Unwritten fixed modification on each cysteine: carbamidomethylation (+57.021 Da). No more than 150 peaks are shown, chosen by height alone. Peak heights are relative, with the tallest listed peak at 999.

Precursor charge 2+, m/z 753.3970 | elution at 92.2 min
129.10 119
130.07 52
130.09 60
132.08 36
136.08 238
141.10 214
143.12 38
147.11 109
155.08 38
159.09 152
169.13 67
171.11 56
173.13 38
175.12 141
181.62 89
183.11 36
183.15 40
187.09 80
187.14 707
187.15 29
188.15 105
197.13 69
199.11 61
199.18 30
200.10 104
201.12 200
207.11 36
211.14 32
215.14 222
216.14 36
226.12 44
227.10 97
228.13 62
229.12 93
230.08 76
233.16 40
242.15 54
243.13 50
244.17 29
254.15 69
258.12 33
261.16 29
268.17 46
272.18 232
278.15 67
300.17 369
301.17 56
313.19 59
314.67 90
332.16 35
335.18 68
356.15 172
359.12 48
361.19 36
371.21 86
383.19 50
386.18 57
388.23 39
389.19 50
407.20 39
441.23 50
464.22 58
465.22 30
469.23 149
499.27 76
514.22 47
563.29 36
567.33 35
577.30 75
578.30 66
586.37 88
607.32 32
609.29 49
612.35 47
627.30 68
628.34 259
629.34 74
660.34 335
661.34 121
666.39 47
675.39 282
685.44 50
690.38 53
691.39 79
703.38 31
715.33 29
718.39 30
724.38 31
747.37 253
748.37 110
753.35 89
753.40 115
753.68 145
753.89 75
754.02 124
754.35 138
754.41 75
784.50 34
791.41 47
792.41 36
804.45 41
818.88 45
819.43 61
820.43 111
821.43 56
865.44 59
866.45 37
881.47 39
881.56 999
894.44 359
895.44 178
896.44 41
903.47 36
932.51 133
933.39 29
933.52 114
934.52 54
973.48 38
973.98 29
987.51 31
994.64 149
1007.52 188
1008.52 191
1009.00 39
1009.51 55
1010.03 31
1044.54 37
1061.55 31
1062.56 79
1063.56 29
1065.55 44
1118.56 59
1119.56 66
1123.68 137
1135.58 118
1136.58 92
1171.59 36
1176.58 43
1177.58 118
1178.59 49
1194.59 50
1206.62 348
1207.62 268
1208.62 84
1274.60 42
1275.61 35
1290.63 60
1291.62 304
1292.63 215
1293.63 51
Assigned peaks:
  129.10 y1-H2O
  130.09 y1-NH3
  147.11 y1
  159.09 Imm-W
  254.15 PGV internal
  272.18 a2
  278.15 y2
  300.17 b2
  301.17 b2 iso1
  313.19 AQL internal
  332.16 FSP internal
  371.21 b3
  383.19 PGVE internal
  386.18 WAQ internal
  389.19 y3-H2O
  407.20 y3
  499.27 b4
  563.29 y5
  612.35 b5
  660.34 y6
  661.34 y6 iso1
  747.37 y7
  748.37 y7 iso1
  894.44 y8
  895.44 y8 iso1
  896.44 y8 iso2
  1007.52 y9
  1008.52 y9 iso1
  1118.56 y10-NH3
  1119.56 y10-NH3 iso1
  1135.58 y10
  1136.58 y10 iso1
  1206.62 y11
  1207.62 y11 iso1
  1208.62 y11 iso2
Peptide call: LWAQLFSPGVEMK (very high)
Calculated mass: 1504.7748 Da
Explained intensity: 31%
Observed mass: 1504.779 Da
Residues whose order the peaks leave open: L1-W2, G9-V10
Likely interfering peptide: TLNDELEIIEGMK (2+), giving b2 215.14, y3 335.18, y4 464.22, y5 577.30, y6 690.38, y7 819.43, y8 932.51, y10 1176.58, y11 1290.63

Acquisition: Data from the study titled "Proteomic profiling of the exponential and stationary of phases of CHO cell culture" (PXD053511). The sample originates from Cricetulus griseus. A non-antibody-producing CHO-K1GS cell line was grown in shake flasks to compare the proteome of exponential and stationary growth phases. Cells were harvested at 96 h (exponential, n = 4 flasks) and at 168 h (stationary, n = 4 flasks) after seeding. Peptides were generated by digestion with trypsin. Recorded with HCD fragmentation (instrument: Orbitrap Eclipse).